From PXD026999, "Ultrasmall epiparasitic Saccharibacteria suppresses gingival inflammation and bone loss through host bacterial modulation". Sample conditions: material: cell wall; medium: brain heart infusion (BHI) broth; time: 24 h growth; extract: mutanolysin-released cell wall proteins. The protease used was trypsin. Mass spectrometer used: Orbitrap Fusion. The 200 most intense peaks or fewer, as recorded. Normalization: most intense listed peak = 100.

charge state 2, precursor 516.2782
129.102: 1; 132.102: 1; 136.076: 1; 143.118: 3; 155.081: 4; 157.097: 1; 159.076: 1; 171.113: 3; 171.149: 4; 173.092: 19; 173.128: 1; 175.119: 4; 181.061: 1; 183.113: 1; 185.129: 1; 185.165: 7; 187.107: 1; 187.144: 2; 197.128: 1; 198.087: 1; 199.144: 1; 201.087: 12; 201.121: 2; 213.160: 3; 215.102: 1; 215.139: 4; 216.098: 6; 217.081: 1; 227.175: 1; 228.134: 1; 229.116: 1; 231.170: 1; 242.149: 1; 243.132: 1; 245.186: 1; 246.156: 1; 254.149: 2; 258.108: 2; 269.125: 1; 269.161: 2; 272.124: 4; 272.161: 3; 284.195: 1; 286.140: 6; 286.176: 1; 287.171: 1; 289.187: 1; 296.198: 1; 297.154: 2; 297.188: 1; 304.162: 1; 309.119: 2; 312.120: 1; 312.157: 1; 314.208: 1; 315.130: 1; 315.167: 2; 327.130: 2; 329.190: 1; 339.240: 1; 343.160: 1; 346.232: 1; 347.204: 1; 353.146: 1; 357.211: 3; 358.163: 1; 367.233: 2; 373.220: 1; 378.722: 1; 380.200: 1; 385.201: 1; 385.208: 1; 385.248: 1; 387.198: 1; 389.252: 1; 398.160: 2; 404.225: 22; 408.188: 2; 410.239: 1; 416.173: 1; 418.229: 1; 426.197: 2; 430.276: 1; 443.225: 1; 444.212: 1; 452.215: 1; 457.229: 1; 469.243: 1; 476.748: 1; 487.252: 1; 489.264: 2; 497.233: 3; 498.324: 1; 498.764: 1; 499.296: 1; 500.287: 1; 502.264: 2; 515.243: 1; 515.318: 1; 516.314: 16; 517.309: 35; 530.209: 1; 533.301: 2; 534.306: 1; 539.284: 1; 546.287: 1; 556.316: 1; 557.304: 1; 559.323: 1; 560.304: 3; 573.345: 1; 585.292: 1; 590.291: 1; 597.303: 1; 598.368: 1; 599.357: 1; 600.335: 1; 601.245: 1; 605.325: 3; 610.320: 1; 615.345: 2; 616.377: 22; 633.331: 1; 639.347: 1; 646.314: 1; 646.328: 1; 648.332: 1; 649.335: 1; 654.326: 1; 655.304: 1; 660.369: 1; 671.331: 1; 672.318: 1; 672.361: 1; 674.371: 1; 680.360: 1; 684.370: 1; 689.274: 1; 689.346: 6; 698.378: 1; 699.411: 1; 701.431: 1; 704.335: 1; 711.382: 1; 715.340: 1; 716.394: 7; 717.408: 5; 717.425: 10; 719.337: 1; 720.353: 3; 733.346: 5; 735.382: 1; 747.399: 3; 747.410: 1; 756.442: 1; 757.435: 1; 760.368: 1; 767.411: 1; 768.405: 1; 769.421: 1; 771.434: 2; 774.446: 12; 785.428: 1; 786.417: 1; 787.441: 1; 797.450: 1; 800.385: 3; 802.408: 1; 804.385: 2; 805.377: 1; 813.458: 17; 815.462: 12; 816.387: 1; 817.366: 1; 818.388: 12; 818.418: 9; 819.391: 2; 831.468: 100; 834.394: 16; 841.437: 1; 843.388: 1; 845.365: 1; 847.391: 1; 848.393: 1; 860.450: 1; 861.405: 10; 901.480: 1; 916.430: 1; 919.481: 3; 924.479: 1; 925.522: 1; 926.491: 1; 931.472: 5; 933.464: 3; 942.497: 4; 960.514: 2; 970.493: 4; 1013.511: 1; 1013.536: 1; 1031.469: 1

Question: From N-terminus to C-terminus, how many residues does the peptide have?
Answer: Residue count: 11.

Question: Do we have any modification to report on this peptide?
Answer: None to report.

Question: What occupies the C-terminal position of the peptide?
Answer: Arginine, written R.

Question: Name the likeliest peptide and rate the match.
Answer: AEGGTVIGTAR [99%]

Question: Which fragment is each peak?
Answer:
175.119  y1
246.156  y2
347.204  y3
404.225  y4
616.377  y6
717.425  y7
774.446  y8
831.468  y9
960.514  y10
201.087  b2
258.108  b3
315.130  b4
416.173  b5
329.190  y3-H2O
387.198  y4-NH3
499.296  y5-H2O
500.287  y5-NH3
598.368  y6-H2O
599.357  y6-NH3
699.411  y7-H2O
756.442  y8-H2O
378.722  y8-H2O++
813.458  y9-H2O
942.497  y10-H2O
497.233  b6-H2O
610.320  b7-H2O
173.092  a2
143.118  int IG-CO
159.076  int GT
171.113  int IG
185.165  int VI-CO
198.087  int GGT-H2O
213.160  int VI
216.098  int GGT
254.149  int IGT-H2O
272.161  int IGT
296.198  int TVI-H2O
314.208  int TVI
315.167  int GGTV

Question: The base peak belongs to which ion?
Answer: Peak at m/z 831.468, assigned y9: the last 9 residues (GGTVIGTAR), charge 1+.

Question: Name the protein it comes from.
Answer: 6-phosphofructokinase (pfkA, A0A6N2SLJ3), residues 75 to 85; the same sequence is also encoded elsewhere (other genes: 3).

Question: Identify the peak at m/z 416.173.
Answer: The peak at m/z 416.173 is the ion b5, which here means the first 5 residues (AEGGT), charge 1+.

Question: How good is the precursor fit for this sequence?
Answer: Using the theoretical m/z of 516.2776, one obtains an error of +1.1 ppm.